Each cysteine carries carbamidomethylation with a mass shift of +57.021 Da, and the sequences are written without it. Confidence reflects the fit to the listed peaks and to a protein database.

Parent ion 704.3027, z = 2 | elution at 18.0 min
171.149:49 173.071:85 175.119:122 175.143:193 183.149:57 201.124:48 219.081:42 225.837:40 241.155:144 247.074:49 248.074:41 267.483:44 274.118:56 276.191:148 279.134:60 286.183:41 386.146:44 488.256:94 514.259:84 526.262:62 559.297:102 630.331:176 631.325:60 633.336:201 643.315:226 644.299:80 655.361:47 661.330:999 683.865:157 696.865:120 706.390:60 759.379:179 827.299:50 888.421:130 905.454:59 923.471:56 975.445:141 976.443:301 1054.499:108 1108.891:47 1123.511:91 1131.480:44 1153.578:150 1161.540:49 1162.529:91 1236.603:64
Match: MDWSEEAAQNAR (confidence 99%)
Chemical formula: C57H86N18O22S; Calculated mass: 1406.5885 Da; Share of listed intensity explained: 20%; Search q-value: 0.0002
Peak identities: y1 at 175.119; a2 at 219.081; b2 at 247.074; y4 at 488.256; y5 at 559.297; y6 at 630.331; y7 at 759.379; y8 at 888.421; y9 at 975.445; y10 at 1161.540

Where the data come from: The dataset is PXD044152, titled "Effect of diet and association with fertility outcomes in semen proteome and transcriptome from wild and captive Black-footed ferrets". The biological source of the sample is Mustela nigripes. Semen from wild and captive black-footed ferrets kept on different diets (wild prairie dog diet, control horsemeat diet, vitamin E supplemented diet, carcass diet) was profiled by proteomics and transcriptomics to explore links between diet, captivity and fertility. For proteomics, semen from animals of the same diet group was pooled because protein amounts were small. Sample conditions: material: semen (pooled by diet group); method: C18 nanoLC 60 min, Orbitrap Exploris 480, data-dependent acquisition. The peptides result from digestion with trypsin.